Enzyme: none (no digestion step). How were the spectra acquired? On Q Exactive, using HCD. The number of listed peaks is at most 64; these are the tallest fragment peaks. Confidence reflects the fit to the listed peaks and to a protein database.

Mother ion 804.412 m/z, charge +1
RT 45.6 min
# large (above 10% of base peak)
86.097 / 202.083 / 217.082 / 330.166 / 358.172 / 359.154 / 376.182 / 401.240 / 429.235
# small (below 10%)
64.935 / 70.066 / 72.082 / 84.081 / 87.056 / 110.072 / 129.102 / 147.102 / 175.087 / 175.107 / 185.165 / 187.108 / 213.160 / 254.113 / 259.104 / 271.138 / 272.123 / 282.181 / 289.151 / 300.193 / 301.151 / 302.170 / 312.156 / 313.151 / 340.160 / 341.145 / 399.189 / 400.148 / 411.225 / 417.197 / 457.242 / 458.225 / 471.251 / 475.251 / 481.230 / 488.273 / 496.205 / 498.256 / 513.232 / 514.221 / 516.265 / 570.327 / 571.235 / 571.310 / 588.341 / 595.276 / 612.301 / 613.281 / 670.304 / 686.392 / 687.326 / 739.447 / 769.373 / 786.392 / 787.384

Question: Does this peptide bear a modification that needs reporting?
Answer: No reportable modification.

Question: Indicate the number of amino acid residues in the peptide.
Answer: Length: 8 residues.

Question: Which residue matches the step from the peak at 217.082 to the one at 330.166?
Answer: Here the gap is 113.084, a match for leucine or isoleucine (L/I) with its residue mass of 113.084.

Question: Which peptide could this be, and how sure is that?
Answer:
1) SELVSNGV, high

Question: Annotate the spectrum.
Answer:
immonium V	72.082
immonium L/I	86.097
immonium N	87.056
y2+	175.107
LV-CO internal	185.165
VS internal	187.108
SN internal	202.083
LV internal	213.160
b2+	217.082
SNG internal	259.104
y3-H2O+	271.138
LVS-H2O internal	282.181
y3+	289.151
LVS internal	300.193
VSN internal	301.151
a3+	302.170
b3+	330.166
y4-H2O+	358.172
y4-NH3+	359.154
y4+	376.182
a4+	401.240
b4-H2O+	411.225
b4+	429.235
y5-H2O+	457.242
y5-NH3+	458.225
y5+	475.251
a5+	488.273
b5-H2O+	498.256
b5+	516.265
y6-H2O+	570.327
y6-NH3+	571.310
y6+	588.341
b6-H2O+	612.301
b6-NH3+	613.281
b7-NH3+	670.304
b7+	687.326
parent-H2O+	786.392
parent-NH3+	787.384